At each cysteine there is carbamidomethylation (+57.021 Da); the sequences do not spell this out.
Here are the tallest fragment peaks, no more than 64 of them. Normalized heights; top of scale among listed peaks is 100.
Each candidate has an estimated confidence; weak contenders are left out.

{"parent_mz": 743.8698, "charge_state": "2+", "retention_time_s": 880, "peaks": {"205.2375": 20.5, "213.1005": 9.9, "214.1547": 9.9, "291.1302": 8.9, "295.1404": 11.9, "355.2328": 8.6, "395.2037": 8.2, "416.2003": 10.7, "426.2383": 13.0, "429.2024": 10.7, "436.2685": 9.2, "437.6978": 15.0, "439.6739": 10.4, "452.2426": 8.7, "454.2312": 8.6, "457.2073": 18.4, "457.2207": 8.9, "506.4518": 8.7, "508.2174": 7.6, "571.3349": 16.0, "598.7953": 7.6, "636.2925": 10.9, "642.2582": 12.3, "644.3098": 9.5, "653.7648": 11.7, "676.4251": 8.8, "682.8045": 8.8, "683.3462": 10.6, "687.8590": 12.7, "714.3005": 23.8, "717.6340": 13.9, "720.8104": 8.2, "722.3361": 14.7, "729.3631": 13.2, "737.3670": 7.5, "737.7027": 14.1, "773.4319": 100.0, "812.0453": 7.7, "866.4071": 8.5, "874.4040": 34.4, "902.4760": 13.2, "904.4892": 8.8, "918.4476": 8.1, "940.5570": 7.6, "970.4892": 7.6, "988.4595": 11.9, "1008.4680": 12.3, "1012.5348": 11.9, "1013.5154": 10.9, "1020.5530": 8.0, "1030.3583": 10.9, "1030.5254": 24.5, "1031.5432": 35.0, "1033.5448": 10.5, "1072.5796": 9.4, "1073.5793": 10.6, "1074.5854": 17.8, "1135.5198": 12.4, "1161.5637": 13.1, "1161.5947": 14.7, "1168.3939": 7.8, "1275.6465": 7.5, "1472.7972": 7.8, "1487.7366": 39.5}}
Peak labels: 773.43 y_6; 902.48 y_7 +E; 1030.53 y_8 +Q; 1161.56 y_9 +M; 457.21 b_4; 714.30 b_6 +QE; 1012.53 y_8-H2O; 1013.52 y_8-NH3
Candidate sequences: {"DPLMQEPPVWFK": "high, 90%"}
Calculated mass: 1485.7326 Da
Precursor error: -5.1 ppm
Explained intensity: 24%
Bond coverage: 4 of 11
Protein match: Sigma intracellular receptor 2 (Tmem97, Q8VD00)
Residues: 56-67
Organism: Mus musculus
Neutral mass: 1485.725 Da
Order not fixed by the main ion series: D1-L3, P7-K12

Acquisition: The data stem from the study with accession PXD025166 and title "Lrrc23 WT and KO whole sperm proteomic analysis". In terms of species, the sample is from Mus musculus. Conditions of this sample: material: sperm; genotype: wild type; extract: urea lysate, trypsin digest. Cleaved with trypsin. The instrument used was timsTOF Pro.